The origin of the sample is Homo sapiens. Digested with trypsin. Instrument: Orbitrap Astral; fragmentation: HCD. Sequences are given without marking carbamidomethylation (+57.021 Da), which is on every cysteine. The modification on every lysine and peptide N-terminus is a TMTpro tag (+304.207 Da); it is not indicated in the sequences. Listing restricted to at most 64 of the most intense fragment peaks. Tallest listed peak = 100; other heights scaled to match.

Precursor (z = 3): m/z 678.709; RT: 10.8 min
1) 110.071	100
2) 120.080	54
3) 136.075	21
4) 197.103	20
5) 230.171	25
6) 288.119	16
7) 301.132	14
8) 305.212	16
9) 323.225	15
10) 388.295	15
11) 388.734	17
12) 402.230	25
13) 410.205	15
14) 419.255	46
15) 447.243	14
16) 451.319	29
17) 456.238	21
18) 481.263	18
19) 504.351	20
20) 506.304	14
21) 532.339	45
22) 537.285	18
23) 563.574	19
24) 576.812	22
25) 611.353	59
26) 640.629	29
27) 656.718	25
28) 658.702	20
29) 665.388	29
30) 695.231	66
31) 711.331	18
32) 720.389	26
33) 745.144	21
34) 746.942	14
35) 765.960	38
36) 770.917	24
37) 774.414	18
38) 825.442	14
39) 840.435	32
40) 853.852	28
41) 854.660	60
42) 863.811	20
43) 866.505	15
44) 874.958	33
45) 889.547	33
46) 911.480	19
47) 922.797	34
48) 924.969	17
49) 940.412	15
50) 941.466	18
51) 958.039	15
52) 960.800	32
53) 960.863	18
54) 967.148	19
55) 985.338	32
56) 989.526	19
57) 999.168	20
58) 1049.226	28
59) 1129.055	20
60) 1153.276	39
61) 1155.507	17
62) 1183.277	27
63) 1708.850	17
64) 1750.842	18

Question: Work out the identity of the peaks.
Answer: 110.071 -> imm(H) | 120.080 -> imm(F) | 136.075 -> imm(Y) | 305.212 -> tag ion | 419.255 -> b1 | 451.319 -> y1 | 456.238 -> y4++ | 504.351 -> a2 | 532.339 -> b2 | 611.353 -> y2 | 774.414 -> y3 | 889.547 -> b5 | 911.480 -> y4

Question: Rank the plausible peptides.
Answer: NLFPLFSHYCK, probability 99%

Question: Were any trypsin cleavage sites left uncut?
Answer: Count: 0.